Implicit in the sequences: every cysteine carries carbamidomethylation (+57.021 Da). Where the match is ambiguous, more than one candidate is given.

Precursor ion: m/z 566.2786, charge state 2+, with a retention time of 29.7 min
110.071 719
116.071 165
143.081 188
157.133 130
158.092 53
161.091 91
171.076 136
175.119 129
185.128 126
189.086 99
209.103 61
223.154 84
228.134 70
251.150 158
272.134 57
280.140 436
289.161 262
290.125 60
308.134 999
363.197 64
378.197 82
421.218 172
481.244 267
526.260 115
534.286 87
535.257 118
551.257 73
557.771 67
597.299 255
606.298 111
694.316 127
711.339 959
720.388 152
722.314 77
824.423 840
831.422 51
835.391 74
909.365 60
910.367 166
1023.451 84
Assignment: (ac)-GAHLNAYTSR
Reliability: almost certain, 99%
Modified residues: acetylation on the N-terminus
Formula: C48H74N16O16
Calculated mass: 1130.5469 Da
Mass error: -3.7 ppm
Intensity explained: 79%
Bonds covered: 7 of 9
Protein: Mitochondrial-processing peptidase subunit beta (PMPCB, O75439)
Protein's organism: Homo sapiens
Observed mass: 1130.543 Da
Assignments: 110.071 is immonium H; 143.081 is a2; 158.092 is y1-NH3; 161.091 is int TS-CO; 171.076 is b2; 175.119 is y1; 189.086 is int TS; 209.103 is int AH; 223.154 is int HL-CO; 228.134 is int LN; 251.150 is int HL; 280.140 is a3; 290.125 is b3-H2O; 308.134 is b3; 363.197 is y3; 421.218 is b4; 481.244 is y8(2+); 526.260 is y4; 535.257 is b5; 557.771 is prec-NH3(2+); 597.299 is y5; 606.298 is b6; 694.316 is y6-NH3; 711.339 is y6; 824.423 is y7

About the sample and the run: The biological material was derived from Homo sapiens. Fragmentation mode: HCD.